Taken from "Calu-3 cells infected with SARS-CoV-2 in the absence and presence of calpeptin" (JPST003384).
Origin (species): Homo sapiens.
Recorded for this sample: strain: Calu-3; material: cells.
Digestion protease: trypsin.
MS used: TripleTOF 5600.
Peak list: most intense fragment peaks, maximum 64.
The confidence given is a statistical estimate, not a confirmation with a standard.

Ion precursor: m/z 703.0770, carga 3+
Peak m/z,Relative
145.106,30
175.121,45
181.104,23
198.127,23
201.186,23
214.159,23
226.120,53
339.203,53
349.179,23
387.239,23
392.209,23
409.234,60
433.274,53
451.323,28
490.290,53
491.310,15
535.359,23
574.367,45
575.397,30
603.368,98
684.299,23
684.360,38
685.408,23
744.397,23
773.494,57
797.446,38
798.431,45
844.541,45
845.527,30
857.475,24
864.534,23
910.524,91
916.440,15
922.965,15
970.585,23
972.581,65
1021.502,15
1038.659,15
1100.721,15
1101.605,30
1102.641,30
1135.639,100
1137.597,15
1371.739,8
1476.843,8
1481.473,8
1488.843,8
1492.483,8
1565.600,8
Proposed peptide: (+304.21)-QGILGAQPQLIFQPHR - 99%
Elemental formula: C89[13C]7H155N28[15N]O24
Theoretical neutral mass: 2106.2005 Da
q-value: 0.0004
Protein match: Cell cycle and apoptosis regulator protein 2 (CCAR2, Q8N163)
Position in protein: 139-154
Organism: Homo sapiens
Measured neutral mass: 2106.209 Da
Fragment assignments: [(175.121, "y1"), (409.234, "y3"), (684.360, "y5"), (797.446, "y6"), (910.524, "y7"), (1135.639, "y9"), (433.274, "b1"), (490.290, "b2"), (603.368, "b3"), (773.494, "b5"), (972.581, "b7"), (392.209, "y3-NH3"), (744.397, "y13-NH3++"), (226.120, "internal QP"), (339.203, "internal PQL")]